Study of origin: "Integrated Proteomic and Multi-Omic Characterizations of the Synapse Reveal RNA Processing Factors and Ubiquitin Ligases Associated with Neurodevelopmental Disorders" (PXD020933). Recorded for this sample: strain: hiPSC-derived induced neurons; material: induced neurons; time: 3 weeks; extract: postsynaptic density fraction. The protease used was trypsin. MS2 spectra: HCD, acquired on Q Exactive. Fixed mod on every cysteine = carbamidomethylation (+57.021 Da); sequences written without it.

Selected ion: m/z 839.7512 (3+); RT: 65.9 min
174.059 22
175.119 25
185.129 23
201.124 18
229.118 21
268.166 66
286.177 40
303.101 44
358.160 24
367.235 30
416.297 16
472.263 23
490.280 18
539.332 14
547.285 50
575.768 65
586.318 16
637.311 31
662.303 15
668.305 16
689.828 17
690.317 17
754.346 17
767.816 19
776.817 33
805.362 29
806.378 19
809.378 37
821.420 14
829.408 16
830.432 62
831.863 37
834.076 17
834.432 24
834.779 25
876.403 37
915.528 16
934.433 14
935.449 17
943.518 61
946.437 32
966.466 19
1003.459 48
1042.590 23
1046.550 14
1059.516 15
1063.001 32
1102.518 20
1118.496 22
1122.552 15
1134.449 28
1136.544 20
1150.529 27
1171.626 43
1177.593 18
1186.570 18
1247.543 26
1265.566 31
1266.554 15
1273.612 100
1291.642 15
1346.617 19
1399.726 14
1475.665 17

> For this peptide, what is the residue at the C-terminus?
Lysine (K).

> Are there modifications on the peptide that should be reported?
No reportable modification.

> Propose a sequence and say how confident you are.
GRLYPWGIVEVENQAHCDFVK (99%)

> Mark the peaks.
668.305 -> y5 | 805.362 -> y6 | 876.403 -> y7 | 1118.496 -> y9 | 1247.543 -> y10 | 1346.617 -> y11 | 1475.665 -> y12 | 490.280 -> b4 | 830.432 -> b7 | 943.518 -> b8 | 472.263 -> b8(2+) | 1042.590 -> b9 | 1171.626 -> b10 | 586.318 -> b10(2+) | 1399.726 -> b12 | 821.420 -> b14(2+) | 1063.001 -> b18(2+) | 1136.544 -> b19(2+) | 834.076 -> parent-NH3(3+) | 358.160 -> internal EVE

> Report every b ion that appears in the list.
b4, b7, b8, b9, b10, b12, b14, b18 and b19.

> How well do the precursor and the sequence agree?
Using the theoretical m/z of 839.7496, one obtains an error of +1.9 ppm.